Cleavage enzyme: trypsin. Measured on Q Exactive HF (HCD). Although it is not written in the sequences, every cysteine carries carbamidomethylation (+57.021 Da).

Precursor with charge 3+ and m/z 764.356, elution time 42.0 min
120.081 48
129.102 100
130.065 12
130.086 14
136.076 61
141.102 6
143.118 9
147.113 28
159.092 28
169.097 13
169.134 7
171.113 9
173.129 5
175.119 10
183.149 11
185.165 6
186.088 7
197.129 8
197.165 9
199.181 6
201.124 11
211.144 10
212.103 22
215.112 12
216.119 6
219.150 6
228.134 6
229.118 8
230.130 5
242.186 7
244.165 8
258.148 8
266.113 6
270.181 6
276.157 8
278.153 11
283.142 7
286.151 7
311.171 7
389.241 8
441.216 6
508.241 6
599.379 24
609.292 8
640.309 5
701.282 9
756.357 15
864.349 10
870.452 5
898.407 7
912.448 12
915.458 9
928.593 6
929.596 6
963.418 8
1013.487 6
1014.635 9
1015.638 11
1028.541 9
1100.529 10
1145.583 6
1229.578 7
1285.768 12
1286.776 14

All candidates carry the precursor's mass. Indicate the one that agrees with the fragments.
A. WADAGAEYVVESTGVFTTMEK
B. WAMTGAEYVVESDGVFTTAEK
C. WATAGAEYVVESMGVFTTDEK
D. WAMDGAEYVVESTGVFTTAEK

The answer is A, WADAGAEYVVESTGVFTTMEK. Tally of matched b and y ions: 12 for A, 2 for B, 2 for C and 2 for D.

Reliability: very high, 99%
What each peak is: 147.113 y1, 276.157 y2, 508.241 y4, 609.292 y5, 756.357 y6, 912.448 y8, 1013.487 y9, 1100.529 y10, 1229.578 y11, 640.309 y18+++, 701.282 b7, 864.349 b8, 963.418 b9, 129.102 y1-H2O, 130.086 y1-NH3, 258.148 y2-H2O, 230.130 a2, 120.081 immonium F, 136.076 immonium Y, 159.092 immonium W